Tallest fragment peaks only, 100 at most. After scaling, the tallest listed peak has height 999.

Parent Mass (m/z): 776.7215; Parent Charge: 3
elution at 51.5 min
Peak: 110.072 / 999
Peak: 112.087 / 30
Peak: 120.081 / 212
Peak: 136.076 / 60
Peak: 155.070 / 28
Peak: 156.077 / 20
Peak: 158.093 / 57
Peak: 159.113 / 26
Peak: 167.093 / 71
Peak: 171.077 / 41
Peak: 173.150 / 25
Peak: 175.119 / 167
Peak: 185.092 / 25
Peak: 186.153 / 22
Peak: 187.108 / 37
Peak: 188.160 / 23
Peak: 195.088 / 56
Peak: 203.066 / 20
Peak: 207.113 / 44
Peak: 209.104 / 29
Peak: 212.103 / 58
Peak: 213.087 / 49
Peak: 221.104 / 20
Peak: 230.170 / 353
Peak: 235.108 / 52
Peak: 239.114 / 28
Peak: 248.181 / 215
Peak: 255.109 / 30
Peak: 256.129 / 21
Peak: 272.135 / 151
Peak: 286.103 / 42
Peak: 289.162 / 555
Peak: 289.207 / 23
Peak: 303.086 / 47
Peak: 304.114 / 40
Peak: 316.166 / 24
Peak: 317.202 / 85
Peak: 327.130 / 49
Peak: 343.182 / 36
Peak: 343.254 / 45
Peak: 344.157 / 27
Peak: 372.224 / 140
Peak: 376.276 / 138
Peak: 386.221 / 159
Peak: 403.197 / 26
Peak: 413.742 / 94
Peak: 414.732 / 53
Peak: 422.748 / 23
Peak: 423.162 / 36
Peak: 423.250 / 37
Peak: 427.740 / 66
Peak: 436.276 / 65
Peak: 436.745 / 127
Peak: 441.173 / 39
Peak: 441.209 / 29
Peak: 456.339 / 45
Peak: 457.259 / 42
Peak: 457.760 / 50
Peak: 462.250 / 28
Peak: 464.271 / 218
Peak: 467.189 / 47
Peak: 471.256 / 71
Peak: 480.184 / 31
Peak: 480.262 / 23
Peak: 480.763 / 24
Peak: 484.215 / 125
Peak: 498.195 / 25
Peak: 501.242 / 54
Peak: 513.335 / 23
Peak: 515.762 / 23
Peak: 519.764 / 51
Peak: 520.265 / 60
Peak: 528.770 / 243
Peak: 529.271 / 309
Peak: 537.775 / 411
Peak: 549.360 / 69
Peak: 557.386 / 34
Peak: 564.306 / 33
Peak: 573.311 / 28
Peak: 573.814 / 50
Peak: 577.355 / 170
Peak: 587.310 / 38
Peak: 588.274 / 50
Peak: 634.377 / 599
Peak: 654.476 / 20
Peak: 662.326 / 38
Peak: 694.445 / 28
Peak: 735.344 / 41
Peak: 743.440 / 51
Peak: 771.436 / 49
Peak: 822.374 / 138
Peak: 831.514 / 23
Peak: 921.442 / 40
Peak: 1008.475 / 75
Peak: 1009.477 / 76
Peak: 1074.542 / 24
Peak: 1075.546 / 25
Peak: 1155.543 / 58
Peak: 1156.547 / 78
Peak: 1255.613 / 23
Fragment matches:
175.119: y1 +R
289.162: y2 +N
501.242: y4 +PD
588.274: y5 +S
735.344: y6 +F
822.374: y7 +S
921.442: y8 +V
1008.475: y9 +S
1155.543: y10 +F
317.202: b1 +(+229.16)-S
464.271: b2 +F
577.355: b3 +I
634.377: b4 +G
771.436: b5 +H
386.221: b5^2
436.745: b6^2 +T
480.262: b7^2 +S
1074.542: b8 +D
537.775: b8^2
587.310: b9^2 +V
158.093: y1-NH3
272.135: y2-NH3
484.215: y4-NH3
427.740: b6-H2O^2
471.256: b7-H2O^2
528.770: b8-H2O^2
289.207: a1
436.276: a2
549.360: a3
743.440: a5
159.113: SV-CO internal
167.093: GH-CO internal
185.092: SP internal
187.108: SV internal
195.088: GH internal
203.066: SD internal
207.113: FS-CO internal
213.087: PD internal
221.104: HT-H2O internal
235.108: FS internal
239.114: HT internal
286.103: TSD-H2O internal
304.114: TSD internal
327.130: PDN internal
441.173: HTSD internal
110.072: Imm-H
112.087: Imm-R-NH3
120.081: Imm-F
230.170: intact tag
480.763: b7^2 13C
529.271: b8-H2O^2 13C
1009.477: y9 13C
1075.546: b8 13C
1156.547: y10 13C
Possible sequences:
1. (+229.16)-SFIGHTSDVFSVSFSPDNR, probability 99%
Molecular formula: C101[13C]4H155N26[15N]O33
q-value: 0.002
Organism: Plasmodium falciparum
Measured neutral mass: 2327.143 Da

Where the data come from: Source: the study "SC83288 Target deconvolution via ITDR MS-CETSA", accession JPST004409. Organism of origin: Plasmodium falciparum. Recorded for this sample: run type: fraction series; material: live cells; treatment: SC83288 dose series and vehicle (DMSO); thermal challenge temperature: 37 °C; TMT channels: 10-point SC83288 concentration range and DMSO; fraction: 8. Proteolysis: trypsin. MS/MS on Q Exactive, fragmentation by HCD.